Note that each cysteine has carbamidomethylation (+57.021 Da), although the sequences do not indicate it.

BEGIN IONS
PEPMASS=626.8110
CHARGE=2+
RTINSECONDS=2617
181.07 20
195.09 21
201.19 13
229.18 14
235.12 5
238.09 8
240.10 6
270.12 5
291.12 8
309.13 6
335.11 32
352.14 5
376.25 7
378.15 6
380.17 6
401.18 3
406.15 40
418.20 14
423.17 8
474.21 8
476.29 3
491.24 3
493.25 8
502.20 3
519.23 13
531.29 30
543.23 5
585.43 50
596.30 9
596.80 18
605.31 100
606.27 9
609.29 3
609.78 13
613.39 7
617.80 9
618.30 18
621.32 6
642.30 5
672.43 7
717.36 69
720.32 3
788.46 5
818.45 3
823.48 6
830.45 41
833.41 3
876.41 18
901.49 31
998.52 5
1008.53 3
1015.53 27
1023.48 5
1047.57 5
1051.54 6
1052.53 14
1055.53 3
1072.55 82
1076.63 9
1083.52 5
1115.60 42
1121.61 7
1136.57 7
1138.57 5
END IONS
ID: [Carbamyl]-HGNALWLNER
Confidence: very strong, 99%
Alternative assignments: none
Modifications: carbamylation on the N-terminus | Molecular formula: C54H81N19O16 | Calculated mass: 1251.6109 Da | Share of listed intensity explained: 47% | Cleavages seen: 7 of 9 | Protein match: Propionyl-CoA carboxylase alpha chain, mitochondrial (PCCA, P05165) | Organism: Homo sapiens
Fragment matches:
418.20,y(3)
531.29,y(4)
717.36,y(5)
830.45,y(6)
901.49,y(7)
1015.53,y(8)
1072.55,y(9)
181.07,b(1)
238.09,b(2)
352.14,b(3)
423.17,b(4)
401.18,y(3)-NH3
1055.53,y(9)-NH3
335.11,b(3)-NH3
406.15,b(4)-NH3
519.23,b(5)-NH3
617.80,precursor-H2O++
618.30,precursor-NH3++

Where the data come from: Sample organism: Homo sapiens. Sample conditions: strain: BT-474; material: cultured breast cancer cells; extract: full proteome, hydrophilic strong anion exchange fractionation; fraction: 8. Protease for the digest: trypsin. Fragmentation technique: HCD.